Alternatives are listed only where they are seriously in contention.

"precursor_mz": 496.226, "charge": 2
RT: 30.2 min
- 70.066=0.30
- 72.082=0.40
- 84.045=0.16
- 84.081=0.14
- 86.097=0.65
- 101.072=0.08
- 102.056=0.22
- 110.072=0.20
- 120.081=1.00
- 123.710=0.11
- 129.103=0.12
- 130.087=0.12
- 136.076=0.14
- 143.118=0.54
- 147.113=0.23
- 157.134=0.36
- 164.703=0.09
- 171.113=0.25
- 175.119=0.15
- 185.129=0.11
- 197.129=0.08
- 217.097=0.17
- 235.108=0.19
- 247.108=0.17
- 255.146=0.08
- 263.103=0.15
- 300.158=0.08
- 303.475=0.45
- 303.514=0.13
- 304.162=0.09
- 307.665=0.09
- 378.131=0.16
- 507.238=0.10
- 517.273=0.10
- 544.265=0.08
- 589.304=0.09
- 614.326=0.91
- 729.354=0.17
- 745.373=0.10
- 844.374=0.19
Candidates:
1. FDDPNVER: confident
Theoretical neutral mass: 990.4407 Da
Share of listed intensity explained: 48%
Bond coverage: 6 of 7
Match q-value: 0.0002
Measured neutral mass: 990.437 Da
Order taken from the database: N5-V6
Fragment annotation:
- 70.066=0.30 imm P
- 72.082=0.40 imm V
- 84.045=0.16 imm E-H2O
- 84.081=0.14 none
- 86.097=0.65 none
- 101.072=0.08 none
- 102.056=0.22 imm E
- 110.072=0.20 none
- 120.081=1.00 imm F
- 123.710=0.11 none
- 129.103=0.12 none
- 130.087=0.12 none
- 136.076=0.14 none
- 143.118=0.54 none
- 147.113=0.23 none
- 157.134=0.36 none
- 164.703=0.09 none
- 171.113=0.25 none
- 175.119=0.15 y(1)
- 185.129=0.11 none
- 197.129=0.08 none
- 217.097=0.17 none
- 235.108=0.19 a(2)
- 247.108=0.17 none
- 255.146=0.08 none
- 263.103=0.15 b(2)
- 300.158=0.08 none
- 303.475=0.45 none
- 303.514=0.13 none
- 304.162=0.09 y(2)
- 307.665=0.09 y(5)++
- 378.131=0.16 b(3)
- 507.238=0.10 none
- 517.273=0.10 y(4)
- 544.265=0.08 none
- 589.304=0.09 none
- 614.326=0.91 y(5)
- 729.354=0.17 y(6)
- 745.373=0.10 none
- 844.374=0.19 y(7)

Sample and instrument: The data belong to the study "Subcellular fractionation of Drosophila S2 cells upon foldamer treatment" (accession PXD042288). The sample was sourced from Drosophila melanogaster. The sample: material: cultured cells; medium: Schneider's Drosophila medium; time: 48 h. Digestion: trypsin. Fragmentation: HCD; instrument: Q Exactive HF.